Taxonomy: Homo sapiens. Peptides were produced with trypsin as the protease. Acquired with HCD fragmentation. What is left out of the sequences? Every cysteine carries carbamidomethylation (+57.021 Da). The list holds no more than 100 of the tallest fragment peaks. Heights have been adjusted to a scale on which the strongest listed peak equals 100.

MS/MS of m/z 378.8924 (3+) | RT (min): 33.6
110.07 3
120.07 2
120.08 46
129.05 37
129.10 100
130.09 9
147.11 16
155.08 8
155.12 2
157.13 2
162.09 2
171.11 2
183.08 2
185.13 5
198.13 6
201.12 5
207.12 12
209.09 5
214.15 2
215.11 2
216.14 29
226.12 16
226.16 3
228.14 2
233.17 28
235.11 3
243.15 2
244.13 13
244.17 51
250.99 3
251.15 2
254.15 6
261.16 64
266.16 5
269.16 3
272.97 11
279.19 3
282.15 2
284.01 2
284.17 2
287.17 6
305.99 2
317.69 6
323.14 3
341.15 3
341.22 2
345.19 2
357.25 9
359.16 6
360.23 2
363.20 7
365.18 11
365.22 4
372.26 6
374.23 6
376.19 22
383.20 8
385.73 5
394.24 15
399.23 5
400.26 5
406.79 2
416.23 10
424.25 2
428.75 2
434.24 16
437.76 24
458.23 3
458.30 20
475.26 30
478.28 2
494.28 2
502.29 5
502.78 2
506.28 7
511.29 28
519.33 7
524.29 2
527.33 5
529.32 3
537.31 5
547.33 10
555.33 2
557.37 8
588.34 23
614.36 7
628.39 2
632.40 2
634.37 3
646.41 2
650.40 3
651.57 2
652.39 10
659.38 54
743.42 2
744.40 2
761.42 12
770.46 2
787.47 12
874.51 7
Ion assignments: 129.10 [y1-H2O], 659.38 [y6], 120.08 [F immonium], 475.26 [y4], 216.14 [int(SK)], 511.29 [y9 2+], 233.17 [a2], 437.76 [b8 2+], 588.34 [y5], 376.19 [y3], 147.11 [y1], 434.24 [int(FSKA)], 394.24 [y7 2+], 244.13 [y2-NH3], 207.12 [int(FS-CO)], 787.47 [y7], 547.33 [b5], 130.09 [y1-NH3], 519.33 [a5], 363.20 [int(FSK)], 874.51 [b8], 287.17 [int(SKA)], 198.13 [int(SK-H2O)], 359.16 [y3-NH3], 185.13 [int(AI)], 400.26 [int(SKAI)], 385.73 [y7-NH3 2+], 399.23 [int(AIVD)], 502.29 [y9-H2O 2+], 529.32 [b5-H2O], 269.16 [int(SKA-H2O)], 235.11 [int(FS)], 243.15 [b2-H2O], 157.13 [int(AI-CO)], 345.19 [int(FSK-H2O)], 428.75 [b8-H2O 2+], 502.78 [y9-NH3 2+], 215.11 [int(VD)]
Proposed peptide: IFSKAIVDNK
ID confidence: near certain, 99%
Mods: none
Calculated mass: 1133.6445 Da
Precursor mass error: +9.6 ppm
Protein match: DEP domain-containing protein 7 (DEPDC7, Q96QD5)
Location: 389-398
Taxon: Homo sapiens
Residues whose order the peaks leave open: F2-S3